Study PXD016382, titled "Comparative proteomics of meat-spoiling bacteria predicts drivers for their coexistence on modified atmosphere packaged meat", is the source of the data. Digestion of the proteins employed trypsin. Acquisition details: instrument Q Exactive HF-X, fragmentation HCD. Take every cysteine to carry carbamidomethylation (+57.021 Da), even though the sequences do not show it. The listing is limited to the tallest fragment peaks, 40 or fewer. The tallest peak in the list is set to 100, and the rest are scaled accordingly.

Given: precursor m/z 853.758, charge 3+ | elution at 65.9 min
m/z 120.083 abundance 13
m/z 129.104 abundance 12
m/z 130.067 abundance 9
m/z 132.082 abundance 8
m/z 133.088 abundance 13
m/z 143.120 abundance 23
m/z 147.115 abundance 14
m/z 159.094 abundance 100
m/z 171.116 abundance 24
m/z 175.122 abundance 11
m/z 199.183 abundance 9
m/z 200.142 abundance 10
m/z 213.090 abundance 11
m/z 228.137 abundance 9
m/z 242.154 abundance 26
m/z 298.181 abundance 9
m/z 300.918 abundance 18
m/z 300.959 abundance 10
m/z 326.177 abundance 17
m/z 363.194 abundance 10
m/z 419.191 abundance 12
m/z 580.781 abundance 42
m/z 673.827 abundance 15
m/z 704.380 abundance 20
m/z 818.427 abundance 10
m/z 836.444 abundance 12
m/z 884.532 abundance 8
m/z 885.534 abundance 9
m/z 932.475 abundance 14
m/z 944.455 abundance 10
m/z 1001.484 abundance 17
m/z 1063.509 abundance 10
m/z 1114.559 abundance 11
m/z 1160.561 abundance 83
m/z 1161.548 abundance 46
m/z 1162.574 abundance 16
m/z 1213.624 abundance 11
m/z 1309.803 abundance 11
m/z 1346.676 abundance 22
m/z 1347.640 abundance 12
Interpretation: GIAFDDPDIGIVWPMNNPIMSEK
How sure: 90%
Mods: none
Monoisotopic mass: 2558.2185 Da
Share of listed intensity explained: 62%
Backbone bonds with an ion: 11 of 22
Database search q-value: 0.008
Order taken from the database: G1-I2, F4-I9, G10-I11, M15-N16, P18-M20, S21-E22
Peak assignments: {"120.083": "immonium F", "129.104": "y1-H2O", "143.120": "a2", "147.115": "y1", "159.094": "immonium W", "171.116": "b2", "213.090": "internal-DP", "242.154": "b3", "326.177": "internal-PDI", "363.194": "y3", "580.781": "y10++", "673.827": "y11++", "704.380": "y6", "818.427": "y7", "944.455": "b9", "1063.509": "y9", "1114.559": "b11", "1160.561": "y10", "1213.624": "b12"}